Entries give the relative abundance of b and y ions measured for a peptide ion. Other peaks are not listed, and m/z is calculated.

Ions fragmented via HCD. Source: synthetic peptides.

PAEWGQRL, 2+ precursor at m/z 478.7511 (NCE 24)
859.442 | 68% y7
788.405 | 100% y6
659.362 | 70% y5
541.241 | 1% b5
484.219 | 14% b4
473.283 | 51% y4
430.225 | 2% y7^2+
416.262 | 5% y3
413.204 | 13% b7^2+
394.706 | 2% y6^2+
330.185 | 1% y5^2+
298.140 | 46% b3
288.203 | 3% y2
169.097 | 54% b2
132.102 | 3% y1

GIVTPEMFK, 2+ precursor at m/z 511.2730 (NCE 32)
851.433 | 64% y7
752.365 | 62% y6
651.317 | 100% y5
554.264 | 7% y4
426.220 | 2% y7^2+
425.222 | 16% y3
376.686 | 3% y6^2+
371.229 | 7% b4
326.162 | 21% y5^2+
294.181 | 11% y2
270.181 | 13% b3
171.113 | 42% b2
147.113 | 4% y1

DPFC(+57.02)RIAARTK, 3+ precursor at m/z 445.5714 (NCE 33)
659.420 | 3% y6
610.340 | 13% y10^2+
561.814 | 100% y9^2+
546.336 | 8% y5
488.279 | 50% y8^2+
475.299 | 8% y4
408.264 | 5% y7^2+
360.155 | 2% b3
338.647 | 3% b5^2+
248.160 | 1% y2
213.087 | 7% b2
147.113 | 35% y1

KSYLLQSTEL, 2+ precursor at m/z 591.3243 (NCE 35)
1050.547 | 24% b9
921.504 | 19% b8
820.456 | 16% b7
803.451 | 8% y7
733.424 | 37% b6
605.366 | 94% b5
577.283 | 5% y5
492.282 | 74% b4
449.224 | 5% y4
379.198 | 11% b3
367.216 | 10% b6^2+
362.192 | 10% y3
303.186 | 8% b5^2+
261.145 | 19% y2
216.134 | 11% b2
132.102 | 100% y1